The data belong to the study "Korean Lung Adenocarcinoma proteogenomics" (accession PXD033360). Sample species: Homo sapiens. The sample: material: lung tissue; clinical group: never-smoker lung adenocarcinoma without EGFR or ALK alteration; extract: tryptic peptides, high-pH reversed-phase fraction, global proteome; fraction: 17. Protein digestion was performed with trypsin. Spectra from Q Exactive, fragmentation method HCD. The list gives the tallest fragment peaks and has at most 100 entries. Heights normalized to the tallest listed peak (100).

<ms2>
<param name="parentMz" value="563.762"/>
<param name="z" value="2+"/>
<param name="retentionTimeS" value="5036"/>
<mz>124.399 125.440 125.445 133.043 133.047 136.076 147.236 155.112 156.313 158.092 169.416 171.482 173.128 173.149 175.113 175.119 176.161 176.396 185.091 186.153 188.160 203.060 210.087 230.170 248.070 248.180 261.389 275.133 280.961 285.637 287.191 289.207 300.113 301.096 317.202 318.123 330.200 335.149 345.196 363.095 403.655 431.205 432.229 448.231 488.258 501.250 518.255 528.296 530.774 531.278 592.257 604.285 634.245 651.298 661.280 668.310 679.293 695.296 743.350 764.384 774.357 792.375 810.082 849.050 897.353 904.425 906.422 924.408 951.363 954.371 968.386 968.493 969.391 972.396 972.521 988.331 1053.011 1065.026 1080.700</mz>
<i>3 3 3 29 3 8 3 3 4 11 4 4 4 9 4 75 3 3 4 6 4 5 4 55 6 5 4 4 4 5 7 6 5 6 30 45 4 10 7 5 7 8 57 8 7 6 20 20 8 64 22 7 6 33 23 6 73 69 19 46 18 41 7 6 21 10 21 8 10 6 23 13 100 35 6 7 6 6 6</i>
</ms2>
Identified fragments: y1 +R 175.119; y2 +C[Carbamidomethyl] 335.149; y3 +L 448.231; y5 +C[Carbamidomethyl]S 695.296; b1 +[TMT6plex]-S 317.202; b2 +D 432.229; b3 +C[Carbamidomethyl] 592.257; b4 +S 679.293; b5 +L 792.375; y1-NH3 158.092; y2-NH3 318.123; y3-NH3 431.205; b4-H2O 661.280; a1 289.207; a4 651.298; a5 764.384; internal DC[Carbamidomethyl]S 363.095; imm. C(cam) 133.043; intact tag 230.170
Rank 1: [TMT6plex]-SDC[Carbamidomethyl]SLC[Carbamidomethyl]R
Est. probability: 0.99
Modifications: a TMT 6/10/11-plex tag on the N-terminus, carbamidomethylation on C3 and carbamidomethylation on C6 | Calculated mass: 1125.5110 Da | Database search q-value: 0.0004 | Protein match: Plexin-B2 (PLXNB2, O15031) | Protein positions: 765-771 | Order not shown by the fragments: none